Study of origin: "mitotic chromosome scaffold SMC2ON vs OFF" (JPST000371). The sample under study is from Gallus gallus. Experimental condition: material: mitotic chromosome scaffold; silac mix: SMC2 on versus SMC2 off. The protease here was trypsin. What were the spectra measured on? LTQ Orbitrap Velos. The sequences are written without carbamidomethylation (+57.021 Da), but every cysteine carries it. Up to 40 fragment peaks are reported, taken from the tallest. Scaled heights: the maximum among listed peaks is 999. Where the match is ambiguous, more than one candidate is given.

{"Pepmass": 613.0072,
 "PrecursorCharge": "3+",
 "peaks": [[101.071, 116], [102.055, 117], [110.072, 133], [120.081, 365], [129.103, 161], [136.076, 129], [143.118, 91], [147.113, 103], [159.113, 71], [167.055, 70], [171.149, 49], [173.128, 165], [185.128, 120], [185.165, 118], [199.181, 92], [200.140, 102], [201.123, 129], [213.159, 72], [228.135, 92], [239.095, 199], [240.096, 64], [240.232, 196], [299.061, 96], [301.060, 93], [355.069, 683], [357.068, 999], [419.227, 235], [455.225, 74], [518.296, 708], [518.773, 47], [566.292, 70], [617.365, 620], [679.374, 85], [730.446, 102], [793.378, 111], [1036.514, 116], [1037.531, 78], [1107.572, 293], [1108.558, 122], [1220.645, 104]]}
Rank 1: VTLDHIIEDALVVSFR(+10.01), 99%
Modifications: a heavy SILAC label on R16
Molecular formula: C77[13C]6H135N17[15N]4O25
Theoretical neutral mass: 1836.0021 Da
Share of listed intensity explained: 49%
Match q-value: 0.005
From protein: PWWP domain containing 2A (PWWP2A, A0A8V0Y576)
Position in protein: 197-212
Organism: Gallus gallus
Measured neutral mass: 1836.000 Da
Residues the ladder does not order: V1-T2, L3-H5, I7-D9, S14-F15
Explained peaks: y4 (518.30); y5 (617.37); immonium F (120.08); b10 (1107.57); y3 (419.23); a2 (173.13); immonium H (110.07); b2 (201.12); y1 (185.13); internal LV-CO (185.17); immonium E (102.06); b9 (1036.51); b11 (1220.65); y6 (730.45); b6 (679.37); internal LV (213.16); b5 (566.29); b9++ (518.77)